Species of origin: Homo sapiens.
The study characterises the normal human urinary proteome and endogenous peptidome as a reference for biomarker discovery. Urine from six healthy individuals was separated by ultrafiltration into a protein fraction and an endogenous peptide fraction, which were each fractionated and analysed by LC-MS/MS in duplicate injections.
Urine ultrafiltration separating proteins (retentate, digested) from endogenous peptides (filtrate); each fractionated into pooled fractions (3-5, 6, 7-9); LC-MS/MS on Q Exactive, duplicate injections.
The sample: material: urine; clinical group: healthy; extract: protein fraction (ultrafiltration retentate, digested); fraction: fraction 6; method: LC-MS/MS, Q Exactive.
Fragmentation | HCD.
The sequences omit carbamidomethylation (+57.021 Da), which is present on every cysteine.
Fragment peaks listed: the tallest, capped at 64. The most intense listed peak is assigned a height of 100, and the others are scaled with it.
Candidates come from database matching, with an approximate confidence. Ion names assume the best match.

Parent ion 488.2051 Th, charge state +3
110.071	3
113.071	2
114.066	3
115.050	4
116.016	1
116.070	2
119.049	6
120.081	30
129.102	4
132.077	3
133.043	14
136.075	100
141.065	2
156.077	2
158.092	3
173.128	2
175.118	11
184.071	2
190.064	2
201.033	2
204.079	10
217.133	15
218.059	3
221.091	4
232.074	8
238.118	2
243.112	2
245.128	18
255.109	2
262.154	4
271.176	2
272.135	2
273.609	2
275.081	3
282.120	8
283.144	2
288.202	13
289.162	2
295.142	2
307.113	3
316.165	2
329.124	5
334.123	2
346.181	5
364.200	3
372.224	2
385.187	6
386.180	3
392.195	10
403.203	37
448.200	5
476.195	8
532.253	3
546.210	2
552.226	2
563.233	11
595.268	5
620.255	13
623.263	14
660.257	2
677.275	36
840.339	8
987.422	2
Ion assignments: 175.12 y1 +R, 289.16 y2 +N, 346.18 y3 +G, 403.20 y4 +G, 563.23 y5 +C, 282.12 y5++, 620.26 y6 +G, 677.28 y7 +G, 840.34 y8 +Y, 232.07 b2 +CA, 329.12 b3 +P, 476.20 b4 +F, 623.26 b5 +F, 158.09 y1-NH3, 272.14 y2-NH3, 386.18 y4-NH3, 546.21 y5-NH3, 273.61 y5-NH3++, 133.04 a1, 204.08 a2, 448.20 a4, 595.27 a5, 115.05 internal GG, 190.06 internal GC-CO, 217.13 internal PF-CO, 218.06 internal GC, 221.09 internal YG, 245.13 internal PF, 275.08 internal GGC, 295.14 internal FF, 316.17 internal APF, 392.20 internal PFF, 120.08 immonium F, 136.08 immonium Y
Peptide: CAPFFYGGCGGNR
Estimated probability: 99%
Elemental formula: C63H87N19O18S2 | Calculated mass: 1461.5918 Da | Cleavages seen: 11 of 12 | Protein's organism: Homo sapiens | Neutral mass: 1461.593 Da | Order not fixed by the main ion series: C1-A2